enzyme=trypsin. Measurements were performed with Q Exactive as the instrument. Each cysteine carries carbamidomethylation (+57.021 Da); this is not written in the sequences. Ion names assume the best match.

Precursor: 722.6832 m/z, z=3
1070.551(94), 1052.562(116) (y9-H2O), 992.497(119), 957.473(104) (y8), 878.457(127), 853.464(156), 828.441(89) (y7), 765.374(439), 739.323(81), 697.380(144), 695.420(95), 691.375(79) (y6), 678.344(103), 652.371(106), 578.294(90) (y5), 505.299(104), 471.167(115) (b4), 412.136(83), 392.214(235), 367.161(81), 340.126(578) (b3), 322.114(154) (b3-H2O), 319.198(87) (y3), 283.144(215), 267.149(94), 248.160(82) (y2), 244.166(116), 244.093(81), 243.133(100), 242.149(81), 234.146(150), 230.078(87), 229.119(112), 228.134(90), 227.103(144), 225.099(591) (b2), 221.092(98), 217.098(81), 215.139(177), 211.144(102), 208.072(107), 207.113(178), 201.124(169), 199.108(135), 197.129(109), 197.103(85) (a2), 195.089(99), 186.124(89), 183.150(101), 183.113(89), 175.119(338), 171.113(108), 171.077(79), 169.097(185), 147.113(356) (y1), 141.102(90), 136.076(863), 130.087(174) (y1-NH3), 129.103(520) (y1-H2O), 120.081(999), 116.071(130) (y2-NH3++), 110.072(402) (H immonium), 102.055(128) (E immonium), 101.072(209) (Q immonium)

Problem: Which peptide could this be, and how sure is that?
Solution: SHDMPEGTLQLEHLMQATK
Confidence: 0.99
Alternatives: -

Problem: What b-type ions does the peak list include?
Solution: b2, b3 and b4.

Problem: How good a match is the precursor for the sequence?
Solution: Calculated m/z 722.6821 implies an error of +1.5 ppm.